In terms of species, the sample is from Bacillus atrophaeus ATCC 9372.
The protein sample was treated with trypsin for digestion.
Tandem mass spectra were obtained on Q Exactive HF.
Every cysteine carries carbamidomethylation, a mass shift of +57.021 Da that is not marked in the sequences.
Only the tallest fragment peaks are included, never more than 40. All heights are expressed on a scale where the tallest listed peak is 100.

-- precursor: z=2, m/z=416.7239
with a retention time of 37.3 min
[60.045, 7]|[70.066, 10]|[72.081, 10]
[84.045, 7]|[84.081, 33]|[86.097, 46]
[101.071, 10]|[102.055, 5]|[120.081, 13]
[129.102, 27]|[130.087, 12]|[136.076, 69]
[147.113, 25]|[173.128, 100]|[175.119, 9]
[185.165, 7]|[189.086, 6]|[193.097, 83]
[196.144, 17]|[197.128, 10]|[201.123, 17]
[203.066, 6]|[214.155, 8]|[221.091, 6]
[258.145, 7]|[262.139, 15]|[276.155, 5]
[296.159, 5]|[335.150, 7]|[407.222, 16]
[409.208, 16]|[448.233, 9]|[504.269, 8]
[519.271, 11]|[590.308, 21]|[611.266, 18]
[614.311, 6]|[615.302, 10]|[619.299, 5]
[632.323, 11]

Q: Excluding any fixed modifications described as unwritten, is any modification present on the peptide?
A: The answer is no.

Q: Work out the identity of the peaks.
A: [(60.045, "a1+"), (84.045, "imm. E-H2O"), (84.081, "imm. K-NH3"), (86.097, "imm. L/I"), (101.071, "imm. Q"), (102.055, "imm. E"), (129.102, "y1-H2O+"), (130.087, "y1-NH3+"), (147.113, "y1+"), (173.128, "a2+"), (201.123, "b2+"), (258.145, "y2-H2O+"), (276.155, "y2+"), (504.269, "y4+"), (614.311, "y5-H2O+"), (615.302, "y5-NH3+"), (632.323, "y5+")]

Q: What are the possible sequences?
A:
1) SLQDIEK - 95%